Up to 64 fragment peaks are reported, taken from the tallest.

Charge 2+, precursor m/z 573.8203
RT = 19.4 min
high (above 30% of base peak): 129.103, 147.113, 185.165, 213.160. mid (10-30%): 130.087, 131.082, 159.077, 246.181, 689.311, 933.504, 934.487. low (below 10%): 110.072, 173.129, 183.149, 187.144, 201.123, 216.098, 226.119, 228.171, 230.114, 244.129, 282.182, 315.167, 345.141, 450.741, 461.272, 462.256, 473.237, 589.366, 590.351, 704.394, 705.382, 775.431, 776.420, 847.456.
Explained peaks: y1 (147.113), y2 (246.181), y4 (462.256), y5 (590.351), y6 (705.382), y7 (776.420), y8 (847.456), y9 (934.487), b2 (213.160), y1-H2O (129.103), y1-NH3 (130.087), y2-H2O (228.171), b3-H2O (282.182), a2 (185.165), internal SA-CO (131.082), internal SA (159.077), internal LS-CO (173.129), internal LS (201.123), internal SAA (230.114), internal DK (244.129), internal ADK (315.167), internal SAAD (345.141)
Ranked matches:
1. VLSAADKTN[+0.9840]VK | 0.85
2. anything else | 0.15
Mods: deamidation on N9
Molecular formula: C49H87N13O18
Monoisotopic mass: 1145.6292 Da
Precursor mass error: -2.8 ppm
Share of listed intensity explained: 84%
Backbone bonds with an ion: 8 of 10
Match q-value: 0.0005
Observed mass: 1145.626 Da

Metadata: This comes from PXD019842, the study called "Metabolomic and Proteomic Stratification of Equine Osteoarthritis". The sample analysed here came from Equus caballus. Recorded for this sample: material: synovial fluid; extract: native (no depletion). Proteolysis: trypsin. Data acquired on Q Exactive.